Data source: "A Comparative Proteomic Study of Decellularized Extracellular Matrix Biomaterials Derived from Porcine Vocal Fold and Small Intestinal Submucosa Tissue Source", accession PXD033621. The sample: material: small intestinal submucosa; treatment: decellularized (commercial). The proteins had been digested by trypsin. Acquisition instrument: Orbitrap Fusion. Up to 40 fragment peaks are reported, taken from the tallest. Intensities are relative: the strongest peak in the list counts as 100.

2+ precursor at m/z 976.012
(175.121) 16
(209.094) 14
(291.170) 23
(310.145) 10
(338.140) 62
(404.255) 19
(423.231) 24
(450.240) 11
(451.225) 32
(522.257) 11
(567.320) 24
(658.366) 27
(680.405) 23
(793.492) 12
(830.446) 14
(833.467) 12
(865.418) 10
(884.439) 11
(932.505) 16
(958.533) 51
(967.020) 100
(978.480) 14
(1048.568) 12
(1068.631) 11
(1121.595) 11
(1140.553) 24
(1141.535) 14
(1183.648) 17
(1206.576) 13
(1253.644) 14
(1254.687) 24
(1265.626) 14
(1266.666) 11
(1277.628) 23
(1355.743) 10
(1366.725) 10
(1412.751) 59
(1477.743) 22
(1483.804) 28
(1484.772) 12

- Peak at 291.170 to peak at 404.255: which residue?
  It works out to 113.085, which fits leucine or isoleucine (L/I) (residue mass 113.084).

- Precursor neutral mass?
  It is 1950.009 Da, since (m/z − 1.00728) × 2 gives that value.

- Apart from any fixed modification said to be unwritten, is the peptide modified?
  None to report.

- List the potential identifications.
  QPELAGTADQFILYLGSK, probability 0.99

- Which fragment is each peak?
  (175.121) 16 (unassigned)
(209.094) 14 (b2-17)
(291.170) 23 (y3)
(310.145) 10 (unassigned)
(338.140) 62 (b3-17)
(404.255) 19 (y4)
(423.231) 24 (unassigned)
(450.240) 11 (b4-18)
(451.225) 32 (b4-17)
(522.257) 11 (b5-17)
(567.320) 24 (y5)
(658.366) 27 (unassigned)
(680.405) 23 (y6)
(793.492) 12 (y7)
(830.446) 14 (unassigned)
(833.467) 12 (unassigned)
(865.418) 10 (b9-18)
(884.439) 11 (unassigned)
(932.505) 16 (unassigned)
(958.533) 51 (unassigned)
(967.020) 100 (prec-18^2+)
(978.480) 14 (unassigned)
(1048.568) 12 (unassigned)
(1068.631) 11 (y9)
(1121.595) 11 (unassigned)
(1140.553) 24 (b11-18)
(1141.535) 14 (b11-17)
(1183.648) 17 (y10)
(1206.576) 13 (unassigned)
(1253.644) 14 (unassigned)
(1254.687) 24 (y11)
(1265.626) 14 (unassigned)
(1266.666) 11 (unassigned)
(1277.628) 23 (unassigned)
(1355.743) 10 (y12)
(1366.725) 10 (b13-18)
(1412.751) 59 (y13)
(1477.743) 22 (unassigned)
(1483.804) 28 (y14)
(1484.772) 12 (unassigned)